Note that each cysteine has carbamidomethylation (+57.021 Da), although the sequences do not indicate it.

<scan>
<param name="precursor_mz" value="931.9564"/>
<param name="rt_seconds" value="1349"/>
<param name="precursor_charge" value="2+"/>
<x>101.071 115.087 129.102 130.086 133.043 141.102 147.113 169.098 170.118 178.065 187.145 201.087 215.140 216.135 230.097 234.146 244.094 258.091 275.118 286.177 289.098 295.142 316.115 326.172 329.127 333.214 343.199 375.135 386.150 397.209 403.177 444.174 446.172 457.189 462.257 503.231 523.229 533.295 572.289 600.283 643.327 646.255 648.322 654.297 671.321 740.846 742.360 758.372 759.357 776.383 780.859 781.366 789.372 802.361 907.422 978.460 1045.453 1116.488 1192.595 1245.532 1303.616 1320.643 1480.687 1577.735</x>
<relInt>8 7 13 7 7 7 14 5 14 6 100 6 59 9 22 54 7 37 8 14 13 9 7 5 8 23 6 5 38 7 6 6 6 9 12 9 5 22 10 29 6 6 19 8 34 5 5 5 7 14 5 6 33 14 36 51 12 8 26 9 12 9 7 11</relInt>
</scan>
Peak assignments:
m/z 187.15: a2
m/z 215.14: b2
m/z 234.15: y2
m/z 978.46: y9
m/z 386.15: internal-PCQ
m/z 258.09: internal-PC
m/z 907.42: y8
m/z 671.32: b6
m/z 789.37: y13 2+
m/z 600.28: internal-PCQK(+86.04)
m/z 1192.60: y10
m/z 333.21: y3
m/z 230.10: internal-PC-CO
m/z 533.30: y5
m/z 648.32: y6
m/z 286.18: b3
m/z 776.38: y7
m/z 802.36: internal-PCQK(+86.04)AM
m/z 147.11: y1
m/z 129.10: y1-H2O
m/z 289.10: internal-CQ
m/z 462.26: y4
m/z 1303.62: y11-NH3
m/z 1577.74: y13
m/z 503.23: internal-CQK(+86.04)
m/z 1320.64: y11
m/z 457.19: internal-APCQ
m/z 216.14: y2-H2O
m/z 329.13: internal-APC
m/z 654.30: b6-NH3
m/z 101.07: immonium Q
m/z 141.10: internal-AP-CO
m/z 1480.69: y12
m/z 759.36: y7-NH3
m/z 130.09: y1-NH3
m/z 133.04: immonium C(cam)
m/z 316.12: internal-DAE
m/z 244.09: internal-QD
m/z 446.17: internal-AMQD
m/z 444.17: internal-QDAE
m/z 643.33: a6
m/z 343.20: internal-QK(+86.04)
m/z 781.37: y13-NH3 2+ isotope
m/z 201.09: internal-AE
m/z 169.10: internal-AP
m/z 375.14: internal-MQD
m/z 780.86: y13-NH3 2+
m/z 758.37: y7-H2O
m/z 740.85: y12 2+
Match: TIAPCQK(+86.04)AMQDAEVSK (confidence 0.90)
Theoretical neutral mass: 1861.8914 Da
Precursor error: +3.7 ppm
Intensity explained: 88%
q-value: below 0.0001
Protein match: Stress-70 protein, mitochondrial (Hspa9, P38647)
Taxon: Mus musculus
Measured neutral mass: 1861.898 Da
Residues the ladder does not order: T1-I2

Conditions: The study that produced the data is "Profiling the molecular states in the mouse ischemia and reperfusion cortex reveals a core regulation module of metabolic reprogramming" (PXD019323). The material is from Mus musculus. Protease used: trypsin. The measurements used Q Exactive Plus as the mass spectrometer and HCD for fragmentation.